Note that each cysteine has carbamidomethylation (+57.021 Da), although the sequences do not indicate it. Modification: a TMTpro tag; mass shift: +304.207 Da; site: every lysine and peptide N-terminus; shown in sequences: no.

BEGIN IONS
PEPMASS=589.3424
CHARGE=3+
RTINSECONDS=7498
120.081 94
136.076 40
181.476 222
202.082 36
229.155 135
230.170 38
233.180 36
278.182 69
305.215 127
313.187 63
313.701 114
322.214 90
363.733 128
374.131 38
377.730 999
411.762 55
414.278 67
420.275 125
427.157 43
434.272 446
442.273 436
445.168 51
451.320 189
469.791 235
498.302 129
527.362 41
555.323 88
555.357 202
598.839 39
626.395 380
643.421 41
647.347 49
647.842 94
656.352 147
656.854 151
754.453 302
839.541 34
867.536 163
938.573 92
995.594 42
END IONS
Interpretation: HIAQLAGNSDLILP [firm, 99%]
Modified residues: only the fixed ones
Molecular formula: C73[13C]7H133N19[15N]2O23
Precursor error: -0.3 ppm
Backbone bonds with an ion: 11 of 13
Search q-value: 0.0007
Cleavage: one end was not made by the enzyme
Stretches of unproven order: L13-P14
Matched peaks: b4++ (377.730), b5++ (434.272), b1 (442.273), b3 (626.395), b4 (754.453), b6++ (469.791), b2 (555.357), b5 (867.536), b10++ iso1 (656.854), b10++ (656.352), y2 (229.155), b7++ (498.302), intact tag (305.215), b3++ (313.701), b10-NH3++ (647.842), b6 (938.573), b8++ (555.323), b2++ (278.182), a1 (414.278), internal-IAQ (313.187), b10-H2O++ (647.347), b7 (995.594), a2 (527.362), b9++ (598.839), internal-GNSD (374.131), internal-NS (202.082), a5 (839.541)

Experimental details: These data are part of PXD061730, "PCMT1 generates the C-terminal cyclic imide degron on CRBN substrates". The study's record names Homo sapiens and Mus musculus. Recorded for this sample: run type: fraction series; material: hippocampus; tmt channels: wild type and Crbn knockout mice (4 each); fraction: 7. The peptides result from digestion with trypsin. For these measurements the instrument was Orbitrap Eclipse and fragmentation was done by HCD.